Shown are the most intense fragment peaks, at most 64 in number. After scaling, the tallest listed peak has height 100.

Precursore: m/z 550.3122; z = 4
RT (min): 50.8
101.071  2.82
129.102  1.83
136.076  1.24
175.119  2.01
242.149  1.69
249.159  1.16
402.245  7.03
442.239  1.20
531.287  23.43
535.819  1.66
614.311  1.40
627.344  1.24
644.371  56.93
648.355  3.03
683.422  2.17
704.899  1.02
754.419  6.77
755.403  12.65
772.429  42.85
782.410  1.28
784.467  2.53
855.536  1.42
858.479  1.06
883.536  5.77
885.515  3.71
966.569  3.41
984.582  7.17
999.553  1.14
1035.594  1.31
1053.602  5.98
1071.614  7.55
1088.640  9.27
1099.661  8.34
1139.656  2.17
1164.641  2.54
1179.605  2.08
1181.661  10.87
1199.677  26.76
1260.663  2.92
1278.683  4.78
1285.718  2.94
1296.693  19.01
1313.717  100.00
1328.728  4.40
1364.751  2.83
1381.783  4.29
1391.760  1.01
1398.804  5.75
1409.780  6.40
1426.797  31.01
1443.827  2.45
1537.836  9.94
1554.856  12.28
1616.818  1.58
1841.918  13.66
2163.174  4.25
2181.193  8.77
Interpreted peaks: y1 +R 175.119; y3 +NL 402.245; y4 +E 531.287; y5 +L 644.371; y6 +Q 772.429; y7 +L 885.515; y8 +N 999.553; b4 442.239; b6 +KL 683.422; b7 +T 784.467; b8 +V 883.536; b9 +T 984.582; b10 +S 1071.614; b11 +Q 1199.677; b12 +N 1313.717; b13 +L 1426.797; b14 +Q 1554.856; y5-NH3 627.344; y6-H2O 754.419; y6-NH3 755.403; b9-H2O 966.569; b10-H2O 1053.602; b11-H2O 1181.661; b12-NH3 1296.693; b12-H2O²⁺ 648.355; b13-NH3 1409.780; b13-H2O²⁺ 704.899; b14-NH3 1537.836; a8 855.536; a12 1285.718; a13 1398.804; int. LQ 242.149; imm Q 101.071
ID: GRLDKLTVTSQNLQLENLR
ID confidence: very high, 98%
Elemental formula: C93H164N30O31
Calculated mass: 2197.2179 Da
Bonds covered: 13 of 18
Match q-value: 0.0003
Measured neutral mass: 2197.220 Da

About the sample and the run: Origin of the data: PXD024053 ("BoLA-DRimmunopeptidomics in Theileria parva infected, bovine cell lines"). The sample analysed here came from Bos taurus. The peptides under study were measured in the absence of a protease digestion step.